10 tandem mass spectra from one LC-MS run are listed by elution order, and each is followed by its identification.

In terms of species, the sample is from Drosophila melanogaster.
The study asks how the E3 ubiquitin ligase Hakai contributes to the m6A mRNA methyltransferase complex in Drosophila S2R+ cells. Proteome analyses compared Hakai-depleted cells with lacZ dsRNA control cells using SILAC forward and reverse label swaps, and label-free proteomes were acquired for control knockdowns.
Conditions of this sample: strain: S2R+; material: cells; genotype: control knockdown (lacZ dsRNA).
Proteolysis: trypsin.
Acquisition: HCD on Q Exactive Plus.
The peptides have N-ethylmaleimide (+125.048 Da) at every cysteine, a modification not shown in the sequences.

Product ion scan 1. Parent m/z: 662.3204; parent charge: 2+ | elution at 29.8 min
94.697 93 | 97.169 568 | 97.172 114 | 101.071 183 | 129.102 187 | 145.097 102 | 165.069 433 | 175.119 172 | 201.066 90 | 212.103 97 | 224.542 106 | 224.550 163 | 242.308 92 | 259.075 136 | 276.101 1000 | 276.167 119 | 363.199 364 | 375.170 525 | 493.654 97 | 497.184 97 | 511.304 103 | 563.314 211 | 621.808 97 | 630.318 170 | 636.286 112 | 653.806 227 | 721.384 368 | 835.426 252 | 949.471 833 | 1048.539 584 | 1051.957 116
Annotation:
101.071 imm Q
175.119 y1
212.103 b2-64
259.075 b2-17
276.101 b2
276.167 y2
363.199 y3
375.170 b3
563.314 y5
630.318 precursor-64^2+
653.806 precursor-17^2+
721.384 y7
835.426 y8
949.471 y9
1048.539 y10
Candidates: {"M(ox)QVNNSATVSTR": 0.99}
Precursor mass error: +1.0 ppm

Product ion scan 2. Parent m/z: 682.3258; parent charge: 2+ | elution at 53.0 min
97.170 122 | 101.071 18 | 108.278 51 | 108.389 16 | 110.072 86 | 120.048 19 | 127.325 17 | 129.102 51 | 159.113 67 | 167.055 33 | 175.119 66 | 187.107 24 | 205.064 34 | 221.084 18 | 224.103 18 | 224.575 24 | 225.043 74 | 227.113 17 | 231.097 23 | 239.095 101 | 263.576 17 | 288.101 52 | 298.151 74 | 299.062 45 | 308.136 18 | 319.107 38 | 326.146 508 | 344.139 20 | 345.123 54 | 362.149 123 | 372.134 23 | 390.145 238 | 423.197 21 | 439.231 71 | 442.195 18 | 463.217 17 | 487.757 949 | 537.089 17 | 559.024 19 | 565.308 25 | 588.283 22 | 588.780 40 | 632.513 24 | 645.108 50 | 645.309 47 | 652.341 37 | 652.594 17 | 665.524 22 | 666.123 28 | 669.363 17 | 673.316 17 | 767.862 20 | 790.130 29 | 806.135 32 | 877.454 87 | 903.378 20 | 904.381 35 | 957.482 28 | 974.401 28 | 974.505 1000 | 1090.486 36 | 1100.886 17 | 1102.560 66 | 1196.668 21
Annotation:
101.071 imm Q
175.119 y1
205.064 GM(ox) internal
319.107 b4
326.146 b5-64
362.149 a5
372.134 b5-18
390.145 b5
423.197 b6-64
439.231 y8^2+
487.757 y9^2+
565.308 y5
652.341 y6
673.316 precursor-18^2+
877.454 y8
957.482 y9-17
974.505 y9
1102.560 y11
Candidates: {"GGM(ox)GAPPQSGYVAR": 0.99}
Precursor mass error: +1.5 ppm

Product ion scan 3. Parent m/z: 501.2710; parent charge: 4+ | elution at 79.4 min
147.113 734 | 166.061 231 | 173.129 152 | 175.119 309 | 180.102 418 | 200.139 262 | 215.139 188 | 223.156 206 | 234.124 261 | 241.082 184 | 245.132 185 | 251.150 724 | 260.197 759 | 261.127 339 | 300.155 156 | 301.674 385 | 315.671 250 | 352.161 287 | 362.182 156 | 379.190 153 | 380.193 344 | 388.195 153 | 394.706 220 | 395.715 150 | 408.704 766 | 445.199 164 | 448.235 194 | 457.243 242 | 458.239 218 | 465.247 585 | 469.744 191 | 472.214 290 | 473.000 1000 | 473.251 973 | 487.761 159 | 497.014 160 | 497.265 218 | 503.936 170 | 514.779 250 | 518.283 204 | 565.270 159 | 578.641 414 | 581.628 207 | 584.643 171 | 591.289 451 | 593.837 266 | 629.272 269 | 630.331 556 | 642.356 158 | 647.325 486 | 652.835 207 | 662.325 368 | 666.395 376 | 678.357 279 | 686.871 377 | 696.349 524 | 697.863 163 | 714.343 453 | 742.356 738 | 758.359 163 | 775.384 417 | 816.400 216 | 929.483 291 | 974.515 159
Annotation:
147.113 y1
200.139 AK internal
223.156 a2
251.150 b2
260.197 y2
300.155 GEL internal
315.671 b5^2+
362.182 b3-18
379.190 y6-18^2+
380.193 b3
388.195 y6^2+
408.704 b7^2+
457.243 AKQE internal
465.247 b8^2+
473.000 y16^4+
473.251 y16^4+ M+1
487.761 y8^2+
497.014 precursor-17^4+
497.265 precursor-17^4+ M+1
503.936 y13^3+
514.779 b9^2+
518.283 y4
581.628 b15^3+
584.643 y15^3+
593.837 y10^2+
630.331 b5
647.325 y5
678.357 y12-17^2+
686.871 y12^2+
758.359 y6-17
775.384 y6
816.400 b7
929.483 b8
974.515 y8
Candidates: {"LHELHGELVAKQEEEIK": 0.99}
Precursor mass error: +0.9 ppm

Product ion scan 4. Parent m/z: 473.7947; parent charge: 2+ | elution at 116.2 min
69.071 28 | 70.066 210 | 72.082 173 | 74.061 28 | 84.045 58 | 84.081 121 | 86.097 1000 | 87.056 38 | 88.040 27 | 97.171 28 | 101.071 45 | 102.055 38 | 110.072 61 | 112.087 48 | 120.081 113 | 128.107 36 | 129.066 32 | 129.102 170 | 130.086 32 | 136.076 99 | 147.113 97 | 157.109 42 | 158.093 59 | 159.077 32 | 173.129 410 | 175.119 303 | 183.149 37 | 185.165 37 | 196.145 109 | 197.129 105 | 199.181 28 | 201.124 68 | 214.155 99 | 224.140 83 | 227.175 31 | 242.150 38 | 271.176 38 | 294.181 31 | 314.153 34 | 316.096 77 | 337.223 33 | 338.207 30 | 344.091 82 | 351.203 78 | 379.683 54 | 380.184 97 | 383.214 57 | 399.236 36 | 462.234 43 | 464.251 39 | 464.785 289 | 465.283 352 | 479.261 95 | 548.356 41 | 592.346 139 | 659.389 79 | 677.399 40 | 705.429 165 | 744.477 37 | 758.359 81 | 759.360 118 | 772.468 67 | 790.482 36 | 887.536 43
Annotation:
84.045 imm E-18
86.097 imm L/I
102.055 imm E
112.087 imm R-17
120.081 imm F
157.109 y1-18
158.093 y1-17
175.119 y1
271.176 y2-17
399.236 b3
465.283 precursor-17^2+
548.356 y4
659.389 b5
677.399 y5
744.477 a6
772.468 b6
790.482 y6
Candidates: {"RIEFLLR": 0.98}
Precursor mass error: -1.2 ppm

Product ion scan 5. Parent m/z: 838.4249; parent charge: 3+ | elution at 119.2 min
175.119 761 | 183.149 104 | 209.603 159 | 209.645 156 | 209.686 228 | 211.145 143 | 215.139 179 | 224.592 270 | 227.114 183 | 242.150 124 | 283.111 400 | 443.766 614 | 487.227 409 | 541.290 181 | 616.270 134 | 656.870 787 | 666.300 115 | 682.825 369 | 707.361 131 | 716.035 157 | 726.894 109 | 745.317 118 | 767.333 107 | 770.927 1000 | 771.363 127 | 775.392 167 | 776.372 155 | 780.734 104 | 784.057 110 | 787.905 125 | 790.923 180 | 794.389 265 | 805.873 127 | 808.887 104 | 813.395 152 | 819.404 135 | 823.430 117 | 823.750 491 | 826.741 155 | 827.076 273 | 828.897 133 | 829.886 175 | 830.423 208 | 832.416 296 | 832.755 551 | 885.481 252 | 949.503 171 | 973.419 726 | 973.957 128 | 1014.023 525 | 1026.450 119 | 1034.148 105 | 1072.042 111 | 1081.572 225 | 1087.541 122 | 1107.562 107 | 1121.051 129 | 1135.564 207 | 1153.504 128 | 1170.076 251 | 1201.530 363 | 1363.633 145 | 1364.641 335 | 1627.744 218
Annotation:
175.119 y1
215.139 LT internal
227.114 b2-17
443.766 y8^2+
487.227 b4
541.290 y10-17^2+
616.270 b5
656.870 y12^2+
745.317 b6
770.927 y14^2+
832.416 precursor-18^3+
832.755 precursor-17^3+
949.503 y17^2+
973.419 b8
1014.023 y18^2+
1081.572 y10-17
1135.564 y20^2+
1170.076 b21^2+
1201.530 b10
1627.744 b14
Candidates: {"SRQDEELDVELTPDRGQASIVR": 0.90}
Precursor mass error: +0.4 ppm

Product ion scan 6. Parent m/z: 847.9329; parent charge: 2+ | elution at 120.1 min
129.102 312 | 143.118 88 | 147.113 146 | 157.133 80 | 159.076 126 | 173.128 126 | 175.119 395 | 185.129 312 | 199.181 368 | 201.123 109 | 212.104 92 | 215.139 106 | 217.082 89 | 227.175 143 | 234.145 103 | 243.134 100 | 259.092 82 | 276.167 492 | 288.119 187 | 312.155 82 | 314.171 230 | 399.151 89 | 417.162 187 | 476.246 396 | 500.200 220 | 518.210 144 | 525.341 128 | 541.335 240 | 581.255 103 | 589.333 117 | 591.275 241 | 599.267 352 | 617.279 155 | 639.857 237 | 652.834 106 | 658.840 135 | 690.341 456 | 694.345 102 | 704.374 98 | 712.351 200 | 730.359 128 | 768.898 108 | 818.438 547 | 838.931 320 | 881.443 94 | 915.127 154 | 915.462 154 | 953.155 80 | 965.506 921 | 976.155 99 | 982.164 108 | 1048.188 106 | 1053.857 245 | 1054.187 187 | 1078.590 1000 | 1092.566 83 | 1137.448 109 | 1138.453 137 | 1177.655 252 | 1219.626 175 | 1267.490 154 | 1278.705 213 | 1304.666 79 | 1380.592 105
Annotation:
159.076 b2
173.128 TV-28 internal
175.119 y1
201.123 TV internal
259.092 EE internal
276.167 y2
288.119 b3
399.151 b4-18
417.162 b4
476.246 y4
500.200 b5-18
518.210 b5
589.333 y10^2+
591.275 y5
599.267 b6-18
617.279 b6
639.857 y11^2+
690.341 y6
704.374 y12^2+
712.351 b7-18
730.359 b7
768.898 y13^2+
818.438 y7
838.931 precursor-18^2+
965.506 y8
1078.590 y9
1177.655 y10
1219.626 b11
1278.705 y11
Candidates: {"TGEETVLFKVDAETR": 0.99}
Precursor mass error: -0.6 ppm

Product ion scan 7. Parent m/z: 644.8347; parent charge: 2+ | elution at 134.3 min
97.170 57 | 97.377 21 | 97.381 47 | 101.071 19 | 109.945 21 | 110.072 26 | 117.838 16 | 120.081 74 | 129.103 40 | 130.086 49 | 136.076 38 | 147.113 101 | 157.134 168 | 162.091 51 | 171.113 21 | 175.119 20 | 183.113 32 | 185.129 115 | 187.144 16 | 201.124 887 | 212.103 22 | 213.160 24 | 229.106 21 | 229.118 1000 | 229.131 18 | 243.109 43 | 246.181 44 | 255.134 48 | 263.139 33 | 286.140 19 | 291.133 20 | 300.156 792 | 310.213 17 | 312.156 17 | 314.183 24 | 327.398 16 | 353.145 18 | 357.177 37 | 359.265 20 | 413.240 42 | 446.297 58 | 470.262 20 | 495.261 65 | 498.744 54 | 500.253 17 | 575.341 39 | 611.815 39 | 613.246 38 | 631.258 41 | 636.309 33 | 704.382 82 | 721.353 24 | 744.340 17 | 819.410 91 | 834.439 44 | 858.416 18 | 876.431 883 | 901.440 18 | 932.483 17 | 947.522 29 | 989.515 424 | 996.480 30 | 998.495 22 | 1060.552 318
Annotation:
129.103 y1-18
130.086 y1-17
147.113 y1
157.134 LA-28 internal
171.113 LG internal
185.129 LA internal
201.124 a2
213.160 LV internal
229.118 b2
246.181 y2
286.140 LGD internal
300.156 b3
357.177 ALGD internal
359.265 y3
413.240 b4
446.297 y4
470.262 b5
495.261 y9^2+
575.341 y5
704.382 y6
819.410 y7
858.416 y8-18
876.431 y8
989.515 y9
1060.552 y10
Candidates: {"DLALGDEESLVK": 0.99}
Precursor mass error: -0.7 ppm
Likely also present: AGNVLLTMEGGVK (2+, m/z 644.85): b3 243.109, y7 721.353, y8 834.439, y9 947.522

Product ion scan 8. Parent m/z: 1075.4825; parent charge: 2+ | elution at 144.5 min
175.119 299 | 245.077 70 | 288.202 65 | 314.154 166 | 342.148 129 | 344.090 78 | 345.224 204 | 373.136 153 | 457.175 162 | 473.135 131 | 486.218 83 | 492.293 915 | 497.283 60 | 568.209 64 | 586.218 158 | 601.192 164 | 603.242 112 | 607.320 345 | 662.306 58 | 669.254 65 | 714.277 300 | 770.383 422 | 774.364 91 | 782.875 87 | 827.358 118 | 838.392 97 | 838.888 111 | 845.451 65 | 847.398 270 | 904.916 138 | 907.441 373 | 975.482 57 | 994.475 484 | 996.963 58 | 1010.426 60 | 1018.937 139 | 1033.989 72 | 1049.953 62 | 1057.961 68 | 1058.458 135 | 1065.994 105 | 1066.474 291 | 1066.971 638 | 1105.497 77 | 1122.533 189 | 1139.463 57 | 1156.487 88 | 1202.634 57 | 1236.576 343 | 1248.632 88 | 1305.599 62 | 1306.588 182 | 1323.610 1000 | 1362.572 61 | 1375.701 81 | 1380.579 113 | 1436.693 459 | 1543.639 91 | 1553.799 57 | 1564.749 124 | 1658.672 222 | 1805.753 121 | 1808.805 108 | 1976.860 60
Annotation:
175.119 y1
245.077 DE internal
288.202 y2
314.154 a2
342.148 b2
344.090 CD internal
345.224 y3
373.136 DEQ internal
457.175 b3
473.135 CDE internal
486.218 DEQL internal
492.293 y4
568.209 b4-18
586.218 b4
601.192 CDEQ internal
607.320 y5
662.306 y11^2+
714.277 b5
770.383 y6
774.364 y13-17^2+
782.875 y13^2+
827.358 b6
838.392 y14-18^2+
838.888 y14-17^2+
847.398 y14^2+
904.916 y15^2+
907.441 y7
994.475 y8
1010.426 b8-18
1018.937 y16^2+
1066.474 precursor-18^2+
1066.971 precursor-17^2+
1105.497 y9-17
1122.533 y9
1139.463 b9-17
1156.487 b9
1236.576 y10
1305.599 y11-18
1306.588 y11-17
1323.610 y11
1362.572 b11-18
1380.579 b11
1436.693 y12
1543.639 b12
1564.749 y13
1658.672 b13
1805.753 b14
1808.805 y15
Candidates: {"LCDEQLSNQSHYDFGLR": 0.99}
Precursor mass error: -1.4 ppm

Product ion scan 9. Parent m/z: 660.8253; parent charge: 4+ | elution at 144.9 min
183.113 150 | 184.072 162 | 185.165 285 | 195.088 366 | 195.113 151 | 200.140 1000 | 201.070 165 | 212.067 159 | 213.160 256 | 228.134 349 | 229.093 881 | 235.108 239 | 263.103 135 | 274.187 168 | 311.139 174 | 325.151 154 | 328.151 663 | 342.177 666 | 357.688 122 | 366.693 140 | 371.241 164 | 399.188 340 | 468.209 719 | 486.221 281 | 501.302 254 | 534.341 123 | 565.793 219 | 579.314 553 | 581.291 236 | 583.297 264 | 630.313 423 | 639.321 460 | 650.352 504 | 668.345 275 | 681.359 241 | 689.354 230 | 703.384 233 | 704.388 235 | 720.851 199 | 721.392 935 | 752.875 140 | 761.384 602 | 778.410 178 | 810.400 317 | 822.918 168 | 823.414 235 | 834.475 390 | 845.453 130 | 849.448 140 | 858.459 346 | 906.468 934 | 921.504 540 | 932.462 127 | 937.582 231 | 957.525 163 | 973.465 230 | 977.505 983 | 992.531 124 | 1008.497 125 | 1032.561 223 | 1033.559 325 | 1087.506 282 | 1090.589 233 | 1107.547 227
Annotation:
195.088 b2
357.688 b7-18^2+
366.693 b7^2+
565.793 b11-18^2+
630.313 b12-18^2+
639.321 b12^2+
681.359 y6
720.851 b13^2+
810.400 y7
973.465 y8
1087.506 y9
Candidates: {"GHTLVSHIMATEYLNYEDGKFSK": 0.90}
Precursor mass error: +1.2 ppm
Likely also present: NNLAGAEDLFVR (2+, m/z 659.84): b2 229.093, y2 274.187, b3 342.177, y4 534.341, y6 778.410, y7 849.448, y8 906.468, y9 977.505, y10 1090.589

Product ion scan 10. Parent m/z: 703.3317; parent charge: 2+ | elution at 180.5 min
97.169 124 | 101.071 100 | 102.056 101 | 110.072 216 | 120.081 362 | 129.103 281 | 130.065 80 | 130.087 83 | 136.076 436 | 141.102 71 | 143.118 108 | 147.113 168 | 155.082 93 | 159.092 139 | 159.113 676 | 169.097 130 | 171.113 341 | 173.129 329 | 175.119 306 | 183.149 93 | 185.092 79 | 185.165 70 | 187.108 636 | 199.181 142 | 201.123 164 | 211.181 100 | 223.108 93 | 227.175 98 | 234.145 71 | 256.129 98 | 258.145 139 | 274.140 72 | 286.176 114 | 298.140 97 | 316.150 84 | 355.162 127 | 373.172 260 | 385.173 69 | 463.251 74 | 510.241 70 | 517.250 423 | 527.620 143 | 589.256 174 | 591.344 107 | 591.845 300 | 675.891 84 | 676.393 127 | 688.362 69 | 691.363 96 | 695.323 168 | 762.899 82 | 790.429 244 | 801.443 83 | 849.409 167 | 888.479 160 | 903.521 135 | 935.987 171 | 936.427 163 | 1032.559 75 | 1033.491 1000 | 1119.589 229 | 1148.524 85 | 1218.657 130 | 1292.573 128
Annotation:
120.081 imm F
143.118 a2
159.092 imm W
171.113 b2
175.119 y1
258.145 b3
355.162 b4-18
373.172 b4
517.250 y7^2+
589.256 y3
849.409 y5
1033.491 y7
1148.524 y8
1292.573 y10
Candidates: {"LGSDPSFICWR": 0.99}
Precursor mass error: -0.6 ppm